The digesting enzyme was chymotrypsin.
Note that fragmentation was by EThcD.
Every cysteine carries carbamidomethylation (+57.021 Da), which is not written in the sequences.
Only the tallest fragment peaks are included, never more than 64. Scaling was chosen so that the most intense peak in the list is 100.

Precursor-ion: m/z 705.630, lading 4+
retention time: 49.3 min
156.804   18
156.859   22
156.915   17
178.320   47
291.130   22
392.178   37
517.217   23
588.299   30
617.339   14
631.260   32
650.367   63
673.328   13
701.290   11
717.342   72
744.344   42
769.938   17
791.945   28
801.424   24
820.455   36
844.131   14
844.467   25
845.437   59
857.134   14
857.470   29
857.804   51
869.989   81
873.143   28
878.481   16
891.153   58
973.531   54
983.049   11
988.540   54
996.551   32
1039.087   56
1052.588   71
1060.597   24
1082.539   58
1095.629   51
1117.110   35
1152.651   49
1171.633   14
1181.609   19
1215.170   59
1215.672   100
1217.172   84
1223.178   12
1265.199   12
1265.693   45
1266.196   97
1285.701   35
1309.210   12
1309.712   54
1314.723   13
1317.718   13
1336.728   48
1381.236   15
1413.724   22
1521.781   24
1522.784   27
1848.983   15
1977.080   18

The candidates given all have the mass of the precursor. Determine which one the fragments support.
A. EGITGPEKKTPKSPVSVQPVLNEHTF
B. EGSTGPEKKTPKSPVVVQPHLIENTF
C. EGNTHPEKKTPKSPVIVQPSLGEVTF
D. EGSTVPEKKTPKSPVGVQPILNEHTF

D, that is, EGSTVPEKKTPKSPVGVQPILNEHTF. The b, y, c and z ions that match come to 15 for A, 17 for B, 7 for C and 37 for D.

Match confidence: very strong, 99%
Fragment ions: y18^2 996.551 | y19^2 1060.597 | y22^2 1223.178 | y24^3 878.481 | z4 517.217 | z5 631.260 | z6 744.344 | z9 1082.539 | z10 1181.609 | z14 1521.781 | z18^2 988.540 | z19^2 1052.588 | z20^2 1117.110 | z22^2 1215.170 | z23^2 1265.693 | z23^3 844.131 | z24^2 1309.210 | z24^3 873.143 | b18^3 617.339 | c3 291.130 | c4 392.178 | c6 588.299 | c7 717.342 | c8 845.437 | c9 973.531 | c11 1171.633 | c12^2 650.367 | c15^2 791.945 | c16^2 820.455 | c17^2 869.989 | c20^2 1039.087 | c21^2 1095.629 | c22^2 1152.651 | c23^2 1217.172 | c24^2 1285.701 | c24^3 857.470 | c25^3 891.153 | y23-17^2 1265.199 | y25-18^2 1336.728 | z14+1 1522.784 | z17+1 1848.983 | z18+1 1977.080 | z23^3 iso1 844.467 | c24^3 iso1 857.804 | z22^2 iso1 1215.672 | z23^2 iso1 1266.196